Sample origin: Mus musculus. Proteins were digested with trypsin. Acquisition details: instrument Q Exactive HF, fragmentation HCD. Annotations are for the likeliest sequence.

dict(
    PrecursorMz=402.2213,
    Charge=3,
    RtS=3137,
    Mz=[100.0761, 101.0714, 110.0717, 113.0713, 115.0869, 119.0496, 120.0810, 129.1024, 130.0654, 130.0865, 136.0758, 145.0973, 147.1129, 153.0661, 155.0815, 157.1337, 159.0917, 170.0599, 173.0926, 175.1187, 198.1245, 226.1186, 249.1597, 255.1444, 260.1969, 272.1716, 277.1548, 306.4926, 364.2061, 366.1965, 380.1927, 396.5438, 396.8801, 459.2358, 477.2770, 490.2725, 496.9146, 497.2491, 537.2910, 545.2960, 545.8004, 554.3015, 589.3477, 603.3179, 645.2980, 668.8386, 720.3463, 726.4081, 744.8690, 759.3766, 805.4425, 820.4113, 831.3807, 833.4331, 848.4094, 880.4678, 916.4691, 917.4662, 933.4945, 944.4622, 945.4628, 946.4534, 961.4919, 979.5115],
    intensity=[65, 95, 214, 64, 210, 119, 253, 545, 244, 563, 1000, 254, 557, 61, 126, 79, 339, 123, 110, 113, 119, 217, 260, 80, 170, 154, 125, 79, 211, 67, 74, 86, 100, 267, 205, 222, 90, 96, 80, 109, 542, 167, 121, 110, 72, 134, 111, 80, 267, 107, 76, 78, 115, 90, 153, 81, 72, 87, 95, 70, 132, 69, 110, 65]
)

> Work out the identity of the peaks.
147.1129: y1 +K
260.1969: y2 +L
880.4678: y6
490.2725: y7²⁺ +V
554.3015: y8²⁺ +Q
226.1186: b2 +PQ
759.3766: b6
380.1927: b6²⁺
945.4628: b7 +W
129.1024: y1-H2O
130.0865: y1-NH3
545.2960: y8-H2O²⁺
198.1245: a2
917.4662: a7
396.5438: prec-NH3³⁺
101.0714: Q immonium
136.0758: Y immonium
159.0917: W immonium
396.8801: prec-NH3³⁺ M+1

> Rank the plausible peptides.
PQVDRYWLK
Probability: 0.99

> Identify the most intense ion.
Peak m/z 136.0758 -> Y immonium: the immonium ion of tyrosine.

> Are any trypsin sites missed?
1 missed: after R5.

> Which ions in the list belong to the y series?
y1, y2, y6, y7 and y8.

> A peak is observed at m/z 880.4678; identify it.
The peak at m/z 880.4678 is the ion y6, which here means the last 6 residues (DRYWLK), charge 1+.